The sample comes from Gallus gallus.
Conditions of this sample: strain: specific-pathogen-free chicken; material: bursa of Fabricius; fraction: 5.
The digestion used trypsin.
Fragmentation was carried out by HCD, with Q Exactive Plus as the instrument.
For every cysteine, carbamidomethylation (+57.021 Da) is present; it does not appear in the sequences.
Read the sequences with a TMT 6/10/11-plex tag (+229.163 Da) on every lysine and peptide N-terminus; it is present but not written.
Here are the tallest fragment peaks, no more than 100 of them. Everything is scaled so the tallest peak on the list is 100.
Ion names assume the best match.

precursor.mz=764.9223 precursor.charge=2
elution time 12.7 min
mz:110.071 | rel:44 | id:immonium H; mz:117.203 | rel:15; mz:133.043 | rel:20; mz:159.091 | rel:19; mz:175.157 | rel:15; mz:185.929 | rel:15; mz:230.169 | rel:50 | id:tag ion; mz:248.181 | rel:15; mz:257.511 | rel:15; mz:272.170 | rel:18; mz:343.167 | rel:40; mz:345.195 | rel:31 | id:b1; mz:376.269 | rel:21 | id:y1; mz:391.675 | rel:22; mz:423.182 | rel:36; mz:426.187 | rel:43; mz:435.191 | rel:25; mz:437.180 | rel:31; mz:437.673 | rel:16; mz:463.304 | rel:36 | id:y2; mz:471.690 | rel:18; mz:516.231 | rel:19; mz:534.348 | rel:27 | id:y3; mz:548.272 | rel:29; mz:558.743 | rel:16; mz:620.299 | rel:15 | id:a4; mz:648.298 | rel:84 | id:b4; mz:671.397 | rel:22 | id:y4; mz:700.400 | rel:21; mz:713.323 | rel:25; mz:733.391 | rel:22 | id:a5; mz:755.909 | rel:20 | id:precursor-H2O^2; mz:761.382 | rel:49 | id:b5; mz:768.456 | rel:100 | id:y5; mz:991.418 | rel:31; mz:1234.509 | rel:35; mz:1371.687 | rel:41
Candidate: DSSELPHASK
Reliability: almost certain, 99%
Alternative assignments: nothing close
Mods: only the fixed ones
Formula: C60[13C]8H111N15[15N]2O22
Calculated mass: 1527.8299 Da
Error: +0.1 ppm
Protein match: phosphatidylinositol-3,4,5-trisphosphate 5-phosphatase (INPP5D, A0A8V0ZTL7)
Protein positions: 1191-1200
Species: Gallus gallus
Neutral mass: 1527.830 Da